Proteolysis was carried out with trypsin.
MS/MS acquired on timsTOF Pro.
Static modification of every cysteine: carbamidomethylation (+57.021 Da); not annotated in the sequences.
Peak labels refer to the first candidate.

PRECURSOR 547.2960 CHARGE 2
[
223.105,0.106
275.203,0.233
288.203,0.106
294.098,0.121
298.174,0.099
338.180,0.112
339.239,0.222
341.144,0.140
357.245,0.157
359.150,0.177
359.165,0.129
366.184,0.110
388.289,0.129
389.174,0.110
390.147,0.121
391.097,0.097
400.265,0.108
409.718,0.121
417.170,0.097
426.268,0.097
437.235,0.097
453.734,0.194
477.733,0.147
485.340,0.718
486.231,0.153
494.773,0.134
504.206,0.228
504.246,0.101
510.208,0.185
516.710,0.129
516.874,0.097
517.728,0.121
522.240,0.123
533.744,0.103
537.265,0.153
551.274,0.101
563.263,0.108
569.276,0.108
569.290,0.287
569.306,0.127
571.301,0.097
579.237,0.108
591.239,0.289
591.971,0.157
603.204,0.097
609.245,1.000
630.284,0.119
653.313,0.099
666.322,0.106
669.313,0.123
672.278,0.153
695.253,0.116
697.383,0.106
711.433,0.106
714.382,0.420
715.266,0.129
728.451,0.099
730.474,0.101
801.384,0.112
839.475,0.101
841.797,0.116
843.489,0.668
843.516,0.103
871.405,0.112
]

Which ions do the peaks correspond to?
{"275.20": "y2 +KK", "388.29": "y3 +L", "485.34": "y4 +P", "843.49": "y7 +DKD", "609.25": "b5", "711.43": "y6-NH3", "494.77": "y8-H2O++", "591.24": "b5-H2O", "223.11": "a2", "359.15": "int(DKD)"}

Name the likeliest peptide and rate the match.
{"SYDKDPLKK": 0.98}

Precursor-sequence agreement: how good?
theoretical_mz=547.2980; error=-3.7 ppm.

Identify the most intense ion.
That peak, m/z 609.245, is b5: the first 5 residues (SYDKD), charge 1+.